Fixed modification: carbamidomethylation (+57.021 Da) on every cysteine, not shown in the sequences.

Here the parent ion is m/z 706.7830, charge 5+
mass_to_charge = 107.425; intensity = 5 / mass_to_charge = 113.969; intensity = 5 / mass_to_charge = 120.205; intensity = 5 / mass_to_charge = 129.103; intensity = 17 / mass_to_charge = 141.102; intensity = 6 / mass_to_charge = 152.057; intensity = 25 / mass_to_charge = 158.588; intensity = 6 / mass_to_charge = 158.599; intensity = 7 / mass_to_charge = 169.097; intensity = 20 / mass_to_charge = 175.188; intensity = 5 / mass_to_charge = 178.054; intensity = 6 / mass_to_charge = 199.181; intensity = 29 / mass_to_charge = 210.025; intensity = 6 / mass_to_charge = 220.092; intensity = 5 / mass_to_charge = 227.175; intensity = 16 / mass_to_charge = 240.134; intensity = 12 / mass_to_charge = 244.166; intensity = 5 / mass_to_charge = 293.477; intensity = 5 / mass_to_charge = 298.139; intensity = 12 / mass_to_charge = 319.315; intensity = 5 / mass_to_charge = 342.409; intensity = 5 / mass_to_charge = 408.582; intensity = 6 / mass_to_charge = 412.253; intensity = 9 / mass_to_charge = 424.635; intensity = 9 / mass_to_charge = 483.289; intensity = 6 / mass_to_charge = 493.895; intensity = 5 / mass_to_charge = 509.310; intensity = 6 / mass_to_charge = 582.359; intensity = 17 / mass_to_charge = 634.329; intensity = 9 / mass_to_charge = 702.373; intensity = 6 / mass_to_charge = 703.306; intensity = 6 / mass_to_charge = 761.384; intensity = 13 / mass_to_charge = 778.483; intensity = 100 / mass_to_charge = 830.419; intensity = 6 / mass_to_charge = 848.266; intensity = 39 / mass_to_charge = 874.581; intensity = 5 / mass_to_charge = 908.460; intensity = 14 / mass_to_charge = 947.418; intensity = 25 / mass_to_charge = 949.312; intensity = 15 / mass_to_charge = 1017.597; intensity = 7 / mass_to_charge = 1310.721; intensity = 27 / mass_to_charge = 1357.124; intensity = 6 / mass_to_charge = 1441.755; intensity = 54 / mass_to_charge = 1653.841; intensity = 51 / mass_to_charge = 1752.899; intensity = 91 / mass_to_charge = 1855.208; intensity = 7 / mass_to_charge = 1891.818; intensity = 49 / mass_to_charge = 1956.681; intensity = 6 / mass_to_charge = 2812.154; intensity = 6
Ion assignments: 129.103: y1-H2O, 141.102: internal-PA-CO, 169.097: internal-PA, 240.134: internal-PAA, 244.166: y2, 298.139: internal-PAE, 412.253: y4, 483.289: y5, 509.310: y11²⁺, 582.359: y6, 761.384: b14-NH3²⁺, 778.483: y8, 1017.597: y11, 1310.721: b12, 1441.755: b13, 1653.841: b15, 1752.899: b16
Plausible peptides:
1. KRPEQPALATFAMPDVPPAPTPAEPAAPVVAPAPK, good, 90%
Mods: none
Chemical formula: C162H257N41O45S
Mass error: -0.5 ppm
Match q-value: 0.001
Protein: Ribonuclease E (rne, P21513)
Location: 522-556
Observed mass: 3528.879 Da

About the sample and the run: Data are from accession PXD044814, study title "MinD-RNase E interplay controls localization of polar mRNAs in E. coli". Sampled organism(s): Escherichia coli. The sample: strain: chi1488 (minicell-producing); material: minicells (cell poles); extract: anti-GFP pull-down of MS2-GFP-bound RNA, on-bead tryptic digest. The proteins were cleaved with trypsin. The spectra were recorded on Q Exactive Plus. Fragment m/z values are singly charged equivalents where a charge could be assigned, and as recorded otherwise.